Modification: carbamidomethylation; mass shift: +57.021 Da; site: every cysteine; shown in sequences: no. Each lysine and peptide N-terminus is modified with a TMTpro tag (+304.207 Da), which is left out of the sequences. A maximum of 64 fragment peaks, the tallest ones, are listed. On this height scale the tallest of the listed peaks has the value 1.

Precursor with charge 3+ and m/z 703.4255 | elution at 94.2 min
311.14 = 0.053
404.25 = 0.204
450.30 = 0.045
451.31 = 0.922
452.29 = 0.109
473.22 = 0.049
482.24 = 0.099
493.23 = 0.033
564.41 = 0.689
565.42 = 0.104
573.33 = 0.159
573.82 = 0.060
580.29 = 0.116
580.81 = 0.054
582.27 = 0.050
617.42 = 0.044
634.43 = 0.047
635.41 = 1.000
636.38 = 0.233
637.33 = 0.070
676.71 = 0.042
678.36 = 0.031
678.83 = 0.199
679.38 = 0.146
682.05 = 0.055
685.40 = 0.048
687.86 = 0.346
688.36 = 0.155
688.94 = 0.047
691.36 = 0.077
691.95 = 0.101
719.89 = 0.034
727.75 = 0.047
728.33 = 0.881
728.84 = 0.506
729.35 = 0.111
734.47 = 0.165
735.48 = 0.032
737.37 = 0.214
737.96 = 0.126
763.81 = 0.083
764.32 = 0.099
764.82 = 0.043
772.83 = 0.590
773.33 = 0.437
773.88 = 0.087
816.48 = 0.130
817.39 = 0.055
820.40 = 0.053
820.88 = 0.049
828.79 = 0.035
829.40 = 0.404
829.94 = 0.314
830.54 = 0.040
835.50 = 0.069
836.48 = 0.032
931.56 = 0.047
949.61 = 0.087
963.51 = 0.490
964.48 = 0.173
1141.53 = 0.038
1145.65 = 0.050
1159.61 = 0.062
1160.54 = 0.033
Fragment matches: 451.31 is y1 +K; 564.41 is y2 +L; 635.41 is y3 +A; 734.47 is y4 +V; 835.50 is y5 +T; 949.61 is y6 +N; 1145.65 is y8 +PV; 573.33 is y8²⁺; 404.25 is b1 +V; 816.48 is b5; 963.51 is b6 +M(ox); 482.24 is b6²⁺; 1159.61 is b8 +PV; 580.29 is b8²⁺; 687.86 is b10²⁺ +NT; 737.37 is b11²⁺ +V; 772.83 is b12²⁺ +A; 829.40 is b13²⁺ +L; 617.42 is y3-H2O; 931.56 is y6-H2O; 685.40 is b4-H2O; 678.83 is b10-H2O²⁺; 728.33 is b11-H2O²⁺; 763.81 is b12-H2O²⁺; 820.40 is b13-H2O²⁺; 452.29 is y1+i; 565.42 is y2+i; 636.38 is y3+i; 735.48 is y4+i; 817.39 is b5+i; 836.48 is y5+i; 964.48 is b6+i; 1160.54 is b8+i
Candidate sequences: {"VPTTLM(ox)PVNTVALK": 0.99}
PTMs: oxidation on M6; Calculated mass: 2107.2572 Da; Precursor error: -1.2 ppm; Explained intensity: 72%; Bonds covered: 9 of 13; Protein match: Mitochondrial antiviral-signaling protein (MAVS, Q7Z434); Location: 298-311; Organism: Homo sapiens

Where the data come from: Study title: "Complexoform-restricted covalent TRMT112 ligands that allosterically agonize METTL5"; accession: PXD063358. The sample under study is from Homo sapiens. Recorded for this sample: strain: Ramos; material: cells; extract: streptavidin enrichment of probe-labelled proteins (protein-directed ABPP); method: TMT multiplex, MS3, Orbitrap; multiplexed conditions: DMSO or competitors FWG-1A, FWG-1B, FWG-2A, FWG-2B (50 µM, 3 h) followed by alkyne probes FWG-3A, FWG-3B, FWG-4A, FWG-4B (10 µM, 1 h); fraction: 10. The protein sample was treated with trypsin for digestion. Acquired with CID fragmentation. MS2 resolution: low (0.5 m/z tolerance).